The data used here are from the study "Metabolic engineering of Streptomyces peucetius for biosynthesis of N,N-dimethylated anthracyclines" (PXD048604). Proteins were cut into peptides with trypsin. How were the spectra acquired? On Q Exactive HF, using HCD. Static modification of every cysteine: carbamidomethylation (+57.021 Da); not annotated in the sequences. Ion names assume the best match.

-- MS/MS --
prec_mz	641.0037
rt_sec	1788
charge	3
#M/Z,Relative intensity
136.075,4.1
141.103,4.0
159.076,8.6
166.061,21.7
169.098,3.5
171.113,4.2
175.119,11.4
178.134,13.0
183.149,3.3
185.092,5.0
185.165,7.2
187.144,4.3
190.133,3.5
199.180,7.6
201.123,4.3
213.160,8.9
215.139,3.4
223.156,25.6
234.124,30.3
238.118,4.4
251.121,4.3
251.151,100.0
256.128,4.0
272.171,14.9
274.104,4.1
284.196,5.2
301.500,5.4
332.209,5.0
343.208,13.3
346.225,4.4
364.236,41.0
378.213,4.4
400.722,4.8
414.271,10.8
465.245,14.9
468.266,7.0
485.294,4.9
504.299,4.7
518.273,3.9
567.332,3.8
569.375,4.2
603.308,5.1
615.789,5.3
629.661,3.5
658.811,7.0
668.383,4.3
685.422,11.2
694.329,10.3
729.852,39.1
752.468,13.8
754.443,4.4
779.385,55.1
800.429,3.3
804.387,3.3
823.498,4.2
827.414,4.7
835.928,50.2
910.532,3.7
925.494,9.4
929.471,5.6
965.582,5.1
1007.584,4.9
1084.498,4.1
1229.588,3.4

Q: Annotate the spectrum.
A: 175.119 is y1+ +R, 272.171 is y2+ +P, 485.294 is y4+ +GR, 343.208 is y6++ +TV, 800.429 is y7+ +D, 400.722 is y7++, 929.471 is y8+ +E, 465.245 is y8++, 1229.588 is y12+, 658.811 is y13++ +S, 694.329 is y14++ +A, 729.852 is y15++ +A, 779.385 is y16++ +V, 835.928 is y17++ +L, 603.308 is y18+++ +H, 251.151 is b2+ +LH, 364.236 is b3+ +L, 468.266 is y4-NH3+, 567.332 is y5-NH3+, 668.383 is y6-NH3+, 1084.498 is y10-NH3+, 827.414 is y17-NH3++, 346.225 is b3-H2O+, 223.156 is a2+, 159.076 is int AS, 171.113 is int VA, 185.165 is int LV-CO, 201.123 is int TV, 213.160 is int LV, 284.196 is int LVA

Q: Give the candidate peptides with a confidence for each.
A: LHLVAASGAGDEDTVGRPR - 99%